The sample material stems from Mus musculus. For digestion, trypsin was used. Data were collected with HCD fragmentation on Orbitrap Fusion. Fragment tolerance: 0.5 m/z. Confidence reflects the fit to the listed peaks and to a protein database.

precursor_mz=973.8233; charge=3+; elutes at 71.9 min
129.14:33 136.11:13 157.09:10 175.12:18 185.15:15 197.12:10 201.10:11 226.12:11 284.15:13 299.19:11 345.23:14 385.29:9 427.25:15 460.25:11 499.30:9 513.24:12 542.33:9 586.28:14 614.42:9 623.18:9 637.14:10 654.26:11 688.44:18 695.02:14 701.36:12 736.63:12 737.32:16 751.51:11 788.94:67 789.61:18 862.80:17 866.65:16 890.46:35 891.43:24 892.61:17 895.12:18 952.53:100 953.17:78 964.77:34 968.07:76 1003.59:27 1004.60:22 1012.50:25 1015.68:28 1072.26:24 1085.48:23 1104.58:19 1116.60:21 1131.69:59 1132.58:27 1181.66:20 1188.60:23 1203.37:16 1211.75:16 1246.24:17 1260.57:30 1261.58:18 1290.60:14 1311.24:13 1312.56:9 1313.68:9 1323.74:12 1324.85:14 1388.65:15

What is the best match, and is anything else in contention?
KGISLNM[+15.9949]EQWSQLKEQISDIDDAVR, 0.98

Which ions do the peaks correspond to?
175.12 = y1, 299.19 = b3, 345.23 = y3, 460.25 = y4, 499.30 = b5, 688.44 = y6, 695.02 = y12^2, 751.51 = y13^2, 890.46 = y8, 891.43 = y8 iso1, 895.12 = b15^2, 968.07 = parent-H2O^3, 1003.59 = y9, 1015.68 = b17^2, 1116.60 = b19^2, 1131.69 = y10, 1132.58 = y10 iso1, 1260.57 = y11, 1261.58 = y11 iso1, 1290.60 = b11, 1311.24 = y22^2, 1323.74 = b23^2, 1388.65 = y12